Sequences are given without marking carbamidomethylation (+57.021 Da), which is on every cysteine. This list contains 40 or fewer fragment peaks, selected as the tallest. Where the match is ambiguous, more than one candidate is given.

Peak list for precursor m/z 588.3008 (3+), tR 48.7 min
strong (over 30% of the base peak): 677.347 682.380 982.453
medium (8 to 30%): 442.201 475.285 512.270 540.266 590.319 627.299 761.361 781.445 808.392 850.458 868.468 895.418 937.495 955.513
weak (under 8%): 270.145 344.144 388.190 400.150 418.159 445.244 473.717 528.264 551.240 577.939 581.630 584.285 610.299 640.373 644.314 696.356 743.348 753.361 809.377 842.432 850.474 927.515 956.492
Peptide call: LKPLDDVSSM[+15.9949]SDAQLK
Estimated confidence: 0.90
Molecular formula: C74H127N19O28S; Mass error: -0.7 ppm; Intensity explained: 45%; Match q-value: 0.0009
Annotation:
344.144	int. LDD
540.266	int. PLDDV
627.299	int. PLDDVS
682.380	b6
743.348	b14-H2O(2+)
761.361	y14(2+)
781.445	b7
808.392	y7
850.474	b8-H2O
895.418	y8
927.515	a9
937.495	b9-H2O
955.513	b9
982.453	y9

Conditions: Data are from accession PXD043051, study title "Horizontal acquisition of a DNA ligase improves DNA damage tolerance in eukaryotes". The sample analysed here came from Adineta vaga. enzyme=trypsin. Mass spectrometer used: timsTOF Pro.